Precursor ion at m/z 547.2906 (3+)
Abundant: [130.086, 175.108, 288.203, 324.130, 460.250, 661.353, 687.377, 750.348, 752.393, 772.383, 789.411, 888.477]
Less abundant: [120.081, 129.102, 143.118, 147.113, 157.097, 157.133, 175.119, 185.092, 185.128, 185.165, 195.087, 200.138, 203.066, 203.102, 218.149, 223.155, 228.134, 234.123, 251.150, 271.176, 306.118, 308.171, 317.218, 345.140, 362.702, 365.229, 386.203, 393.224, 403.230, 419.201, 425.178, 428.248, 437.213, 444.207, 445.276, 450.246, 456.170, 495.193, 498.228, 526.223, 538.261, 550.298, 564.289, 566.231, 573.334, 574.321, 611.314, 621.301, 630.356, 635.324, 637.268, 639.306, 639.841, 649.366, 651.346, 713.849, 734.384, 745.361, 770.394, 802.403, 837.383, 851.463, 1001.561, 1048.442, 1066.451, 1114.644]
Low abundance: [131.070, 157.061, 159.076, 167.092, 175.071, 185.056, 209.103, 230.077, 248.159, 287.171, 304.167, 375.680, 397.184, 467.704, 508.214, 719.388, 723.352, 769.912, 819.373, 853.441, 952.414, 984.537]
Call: TTEGHLLVQSEQVAK
Posterior probability: 99%
Close rivals: none found
Molecular formula: C70H118N20O25; Theoretical neutral mass: 1638.8577 Da; Mass error: -4.7 ppm; Backbone bonds with an ion: 12 of 14; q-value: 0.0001; From protein: Ribonuclease (AXG93_1027s1120, A0A176W327); Residues: 697-711; Species: Marchantia polymorpha; Measured neutral mass: 1638.850 Da
Marked peaks: [(147.113, "y1"), (218.149, "y2"), (317.218, "y3"), (445.276, "y4"), (574.321, "y5"), (661.353, "y6"), (789.411, "y7"), (888.477, "y8"), (1001.561, "y9"), (1114.644, "y10"), (719.388, "y13 2+"), (769.912, "y14 2+"), (203.102, "b2"), (526.223, "b5"), (639.306, "b6"), (752.393, "b7"), (851.463, "b8"), (129.102, "y1-H2O"), (130.086, "y1-NH3"), (200.138, "y2-H2O"), (428.248, "y4-NH3"), (772.383, "y7-NH3"), (386.203, "y7-H2O 2+"), (984.537, "y9-NH3"), (185.092, "b2-H2O"), (508.214, "b5-H2O"), (621.301, "b6-H2O"), (734.384, "b7-H2O"), (175.108, "a2"), (498.228, "a5"), (611.314, "a6"), (306.118, "int. EGH-H2O"), (308.171, "int. GHL"), (324.130, "int. EGH"), (345.140, "int. QSE"), (425.178, "int. TEGH"), (437.213, "int. EGHL"), (444.207, "int. VQSE")]
Probable co-eluting peptide: LAAHGGGADSDGGLGDLR (3+, m/z 546.93): y1 175.119, b2 185.128, y2 288.203, b4 393.224, y3 403.230, b5 450.246, y4 460.250, b7 564.289, y5 573.334, y6 630.356, b8 635.324, y7 687.377, b9 750.348, y8 802.403, b10 837.383, b11 952.414, b13 1066.451

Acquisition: Species sampled: Marchantia polymorpha. Protein cleavage by trypsin. Spectra from Orbitrap Exploris 480, fragmentation method HCD.